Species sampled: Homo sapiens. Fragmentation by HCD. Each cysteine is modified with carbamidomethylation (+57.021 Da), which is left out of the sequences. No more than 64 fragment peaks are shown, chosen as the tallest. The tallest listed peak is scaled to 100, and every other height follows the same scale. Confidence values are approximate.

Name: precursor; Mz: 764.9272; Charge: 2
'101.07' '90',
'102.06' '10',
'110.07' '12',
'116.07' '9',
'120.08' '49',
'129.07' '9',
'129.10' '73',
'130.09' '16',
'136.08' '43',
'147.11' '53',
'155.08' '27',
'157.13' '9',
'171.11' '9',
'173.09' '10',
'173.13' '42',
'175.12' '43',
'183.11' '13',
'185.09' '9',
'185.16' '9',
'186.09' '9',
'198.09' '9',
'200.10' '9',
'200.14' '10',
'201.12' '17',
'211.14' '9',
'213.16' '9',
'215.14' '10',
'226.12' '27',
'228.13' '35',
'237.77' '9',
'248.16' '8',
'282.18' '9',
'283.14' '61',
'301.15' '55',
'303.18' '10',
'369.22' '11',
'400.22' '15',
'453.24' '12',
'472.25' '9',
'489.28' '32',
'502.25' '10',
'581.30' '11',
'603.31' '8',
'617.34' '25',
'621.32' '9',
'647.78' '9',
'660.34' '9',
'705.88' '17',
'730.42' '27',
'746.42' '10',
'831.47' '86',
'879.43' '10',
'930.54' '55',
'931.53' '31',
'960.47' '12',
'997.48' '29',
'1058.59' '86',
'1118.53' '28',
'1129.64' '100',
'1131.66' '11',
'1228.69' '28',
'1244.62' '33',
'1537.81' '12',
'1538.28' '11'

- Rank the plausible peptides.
  ATQVAQVTLQSVQR - 0.99

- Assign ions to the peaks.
  175.12 is y1 +R, 303.18 is y2 +Q, 489.28 is y4 +SV, 617.34 is y5 +Q, 730.42 is y6 +L, 831.47 is y7 +T, 930.54 is y8 +V, 1058.59 is y9 +Q, 1129.64 is y10 +A, 1228.69 is y11 +V, 173.09 is b2 +AT, 301.15 is b3 +Q, 400.22 is b4 +V, 472.25 is y4-NH3, 155.08 is b2-H2O, 283.14 is b3-H2O, 453.24 is b5-H2O, 581.30 is b6-H2O, 171.11 is int VA, 173.13 is int VT-CO, 183.11 is int VT-H2O, 200.10 is int AQ, 200.14 is int QV-CO, 201.12 is int VT, 215.14 is int TL, 228.13 is int QV, 101.07 is imm. Q